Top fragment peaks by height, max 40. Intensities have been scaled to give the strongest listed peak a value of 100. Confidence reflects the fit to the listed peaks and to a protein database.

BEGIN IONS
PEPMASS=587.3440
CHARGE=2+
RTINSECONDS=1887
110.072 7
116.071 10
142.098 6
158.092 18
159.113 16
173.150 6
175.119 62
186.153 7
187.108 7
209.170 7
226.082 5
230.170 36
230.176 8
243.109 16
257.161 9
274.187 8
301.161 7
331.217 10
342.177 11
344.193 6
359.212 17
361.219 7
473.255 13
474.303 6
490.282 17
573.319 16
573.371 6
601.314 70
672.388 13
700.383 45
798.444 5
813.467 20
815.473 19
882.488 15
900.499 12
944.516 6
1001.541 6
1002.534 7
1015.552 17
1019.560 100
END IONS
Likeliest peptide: (tmt)-ENQVLSVR (confidence 99%)
PTMs: a TMT 6/10/11-plex tag on the N-terminus; Molecular formula: C47[13C]4H89N14[15N]O16; Precursor error: +1.6 ppm; Explained intensity: 68%; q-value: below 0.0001; From protein: Bone marrow stromal antigen 2 (BST2, Q10589); Position in protein: 140-147; Precursor neutral mass: 1172.673 Da
Ions assigned: 158.092 is y1-NH3 | 159.113 is internal SV-CO | 175.119 is y1 | 187.108 is internal SV | 230.170 is intact tag | 243.109 is internal NQ | 257.161 is y2-NH3 | 274.187 is y2 | 331.217 is a1 | 342.177 is internal NQV | 344.193 is y3-NH3 | 359.212 is b1 | 361.219 is y3 | 473.255 is b2 | 474.303 is y4 | 573.319 is a3 | 573.371 is y5 | 601.314 is b3 | 672.388 is a4 | 700.383 is b4 | 798.444 is y7-NH3 | 813.467 is b5 | 815.473 is y7 | 882.488 is b6-H2O | 900.499 is b6

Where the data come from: The biological source of the sample is Homo sapiens. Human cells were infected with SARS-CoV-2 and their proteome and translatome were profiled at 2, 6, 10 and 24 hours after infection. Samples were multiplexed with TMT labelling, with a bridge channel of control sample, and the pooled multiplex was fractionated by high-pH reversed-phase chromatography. Sample conditions: run type: fraction series; material: cells; fraction: 3. Digestion: trypsin. Note that the data were acquired on Q Exactive HF with HCD fragmentation.